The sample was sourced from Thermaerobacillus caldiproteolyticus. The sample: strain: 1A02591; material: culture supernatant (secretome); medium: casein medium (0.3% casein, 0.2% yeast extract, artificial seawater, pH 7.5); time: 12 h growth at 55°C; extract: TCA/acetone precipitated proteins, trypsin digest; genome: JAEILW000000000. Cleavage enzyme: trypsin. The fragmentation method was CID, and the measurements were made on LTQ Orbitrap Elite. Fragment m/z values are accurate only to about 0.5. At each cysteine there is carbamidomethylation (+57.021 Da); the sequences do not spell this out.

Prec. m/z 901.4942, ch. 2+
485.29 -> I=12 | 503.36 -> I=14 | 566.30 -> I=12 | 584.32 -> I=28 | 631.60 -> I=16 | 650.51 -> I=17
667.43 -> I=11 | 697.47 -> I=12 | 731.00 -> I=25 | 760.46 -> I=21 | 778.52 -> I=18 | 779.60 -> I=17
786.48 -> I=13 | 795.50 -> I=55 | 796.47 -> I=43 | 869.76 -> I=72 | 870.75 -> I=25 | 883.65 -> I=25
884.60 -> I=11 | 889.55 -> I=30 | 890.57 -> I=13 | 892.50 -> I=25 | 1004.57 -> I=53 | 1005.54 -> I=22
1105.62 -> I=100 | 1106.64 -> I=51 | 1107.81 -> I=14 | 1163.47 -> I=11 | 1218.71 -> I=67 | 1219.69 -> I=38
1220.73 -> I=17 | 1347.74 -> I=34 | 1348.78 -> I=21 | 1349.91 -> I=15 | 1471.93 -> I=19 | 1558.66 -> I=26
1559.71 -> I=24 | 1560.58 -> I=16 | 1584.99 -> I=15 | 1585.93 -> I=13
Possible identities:
- VIELELTDEEKTALAK [0.99]
Modifications: none | Chemical formula: C79H136N18O29 | Monoisotopic mass: 1800.9721 Da | Share of listed intensity explained: 68% | Protein's organism: Thermaerobacillus caldiproteolyticus | Neutral mass: 1800.974 Da | Stretches of unproven order: V1-I2, T12-A13, A15-K16
Labelled peaks: 503.36 [y5], 631.60 [y6], 760.46 [y7], 889.55 [y8], 1004.57 [y9], 1105.62 [y10], 1218.71 [y11], 1347.74 [y12], 731.00 [y13^2], 795.50 [y14^2], 584.32 [b5], 697.47 [b6], 650.51 [b11^2], 1471.93 [b13], 1584.99 [b14], 485.29 [y5-H2O], 786.48 [y14-H2O^2], 566.30 [b5-H2O], 892.50 [precursor-H2O^2], 890.57 [y8 M+1], 1005.54 [y9 M+1], 1106.64 [y10 M+1], 1219.69 [y11 M+1], 1348.78 [y12 M+1], 1585.93 [b14 M+1]